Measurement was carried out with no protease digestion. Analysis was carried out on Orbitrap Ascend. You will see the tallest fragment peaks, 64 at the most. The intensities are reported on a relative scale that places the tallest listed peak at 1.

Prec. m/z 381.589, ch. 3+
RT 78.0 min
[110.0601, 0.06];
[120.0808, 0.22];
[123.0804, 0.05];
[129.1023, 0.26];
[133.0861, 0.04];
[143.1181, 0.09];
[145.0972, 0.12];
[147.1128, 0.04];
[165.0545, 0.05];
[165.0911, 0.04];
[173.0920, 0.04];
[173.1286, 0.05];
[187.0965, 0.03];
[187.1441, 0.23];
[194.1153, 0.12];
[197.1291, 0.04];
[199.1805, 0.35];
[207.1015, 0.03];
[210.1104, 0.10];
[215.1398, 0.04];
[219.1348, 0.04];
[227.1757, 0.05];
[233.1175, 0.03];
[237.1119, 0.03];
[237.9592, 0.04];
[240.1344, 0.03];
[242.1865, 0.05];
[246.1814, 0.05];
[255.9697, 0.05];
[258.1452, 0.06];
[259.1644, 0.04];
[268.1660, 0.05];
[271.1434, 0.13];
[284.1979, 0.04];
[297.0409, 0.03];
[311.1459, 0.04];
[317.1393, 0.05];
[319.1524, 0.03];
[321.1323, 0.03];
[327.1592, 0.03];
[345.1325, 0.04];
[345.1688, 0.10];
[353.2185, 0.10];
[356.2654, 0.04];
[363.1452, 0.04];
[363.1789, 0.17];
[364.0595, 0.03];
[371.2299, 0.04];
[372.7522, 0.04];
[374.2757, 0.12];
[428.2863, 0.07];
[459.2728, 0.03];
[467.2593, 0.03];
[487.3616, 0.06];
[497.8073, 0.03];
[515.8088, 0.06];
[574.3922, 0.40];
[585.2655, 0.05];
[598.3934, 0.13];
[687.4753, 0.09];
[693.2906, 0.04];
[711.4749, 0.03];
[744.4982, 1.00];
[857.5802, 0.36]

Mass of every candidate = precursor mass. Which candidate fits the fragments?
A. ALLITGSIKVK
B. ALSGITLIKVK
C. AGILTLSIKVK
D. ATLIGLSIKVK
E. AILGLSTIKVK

Candidate D. For the b and y ions, the match counts are 5 for A, 4 for B, 6 for C, 10 for D and 4 for E.

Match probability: 0.99
Annotation: 744.4982 = y7, 574.3922 = y5, 857.5802 = y8, 129.1023 = y1-18, 145.0972 = a2, 374.2757 = y3, 687.4753 = y6, 428.2863 = internal SIKV, 487.3616 = y4, 258.1452 = internal GLS, 246.1814 = y2, 268.1660 = b3-18, 147.1128 = y1, 372.7522 = y7^2, 371.2299 = internal IGLS, 356.2654 = y3-18, 173.0920 = b2, 284.1979 = internal LIG, 240.1344 = internal GLS-18